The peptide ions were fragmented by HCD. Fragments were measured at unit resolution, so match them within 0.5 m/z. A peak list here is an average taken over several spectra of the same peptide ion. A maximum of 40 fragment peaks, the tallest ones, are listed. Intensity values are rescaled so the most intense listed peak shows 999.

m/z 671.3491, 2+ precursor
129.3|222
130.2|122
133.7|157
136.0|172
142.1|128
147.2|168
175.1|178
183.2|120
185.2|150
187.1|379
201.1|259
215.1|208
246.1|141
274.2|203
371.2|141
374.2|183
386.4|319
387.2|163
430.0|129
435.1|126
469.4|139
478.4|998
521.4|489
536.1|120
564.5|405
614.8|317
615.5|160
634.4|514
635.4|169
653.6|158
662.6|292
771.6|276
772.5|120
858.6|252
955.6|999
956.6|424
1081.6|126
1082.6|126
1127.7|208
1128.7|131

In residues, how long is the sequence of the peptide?
Its length is 13 residues.

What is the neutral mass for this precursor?
First m/z − 1.00728, then × 2: 1340.684 Da.

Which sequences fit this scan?
LTGDPSHLFAAGR [confident]

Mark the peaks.
175.1 → y1
187.1 → a2
215.1 → b2 or y2-NH3
374.2 → y4
386.4 → y7++
387.2 → b4
430.0 → y8++
469.4 → y9-H2O++
478.4 → y9++
521.4 → y5
536.1 → y10++
564.5 → y11++
614.8 → y12++
634.4 → y6
635.4 → y6 isotope
662.6 → parent-H2O++
771.6 → y7
772.5 → y7 isotope
858.6 → y8
955.6 → y9
956.6 → y9 isotope
1082.6 → a11
1127.7 → y11
1128.7 → y11 isotope